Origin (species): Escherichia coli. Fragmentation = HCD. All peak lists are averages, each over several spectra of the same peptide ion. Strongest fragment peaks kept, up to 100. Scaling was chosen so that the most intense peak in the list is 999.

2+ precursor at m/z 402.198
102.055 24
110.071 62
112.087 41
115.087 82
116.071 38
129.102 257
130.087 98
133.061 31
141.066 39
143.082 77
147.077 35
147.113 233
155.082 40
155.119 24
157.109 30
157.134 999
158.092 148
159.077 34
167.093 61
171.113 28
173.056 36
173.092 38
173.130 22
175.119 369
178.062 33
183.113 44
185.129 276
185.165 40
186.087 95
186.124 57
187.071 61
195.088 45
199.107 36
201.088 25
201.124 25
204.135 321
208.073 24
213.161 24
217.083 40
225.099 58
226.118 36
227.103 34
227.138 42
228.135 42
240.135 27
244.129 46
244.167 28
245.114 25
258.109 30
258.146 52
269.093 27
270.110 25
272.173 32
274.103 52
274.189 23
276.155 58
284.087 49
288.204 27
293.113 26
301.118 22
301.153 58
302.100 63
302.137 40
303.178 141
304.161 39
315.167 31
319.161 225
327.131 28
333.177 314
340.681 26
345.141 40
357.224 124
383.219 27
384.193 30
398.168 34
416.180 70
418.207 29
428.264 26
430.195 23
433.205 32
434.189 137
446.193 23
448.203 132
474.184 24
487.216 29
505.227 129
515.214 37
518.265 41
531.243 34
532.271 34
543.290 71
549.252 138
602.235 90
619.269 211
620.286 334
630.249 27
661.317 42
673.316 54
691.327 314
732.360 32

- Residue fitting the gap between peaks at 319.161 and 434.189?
  A residue mass of 115.027, that of aspartate (D), matches the observed gap of 115.028.

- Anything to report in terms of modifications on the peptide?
  No, nothing to report.

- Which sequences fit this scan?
  ALNADDGK - 99%

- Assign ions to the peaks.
  157.13 = a2 | 204.14 = y2 | 185.13 = b2 | 129.10 = y1-18 | 147.11 = y1 | 319.16 = y3 | 619.27 = y6 | 434.19 = y4 | 505.23 = y5 | 130.09 = y1-17 | 416.18 = y4-18 | 302.10 = int(ADD) | 301.15 = y3-18 | 186.12 = y2-18 | 302.14 = y3-17 | 732.36 = y7 | 487.22 = y5-18 | 301.12 = int(NAD)

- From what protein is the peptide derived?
  Outer membrane protein assembly factor BamB (bamB, P77774), residues 83 to 90.

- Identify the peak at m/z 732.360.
  Assignment for m/z 732.360: y7, i.e. the last 7 residues (LNADDGK), charge 1+.

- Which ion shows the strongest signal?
  The ion a2 accounts for m/z 157.134: the first 2 residues (AL), charge 1+, minus CO.

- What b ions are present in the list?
  b2.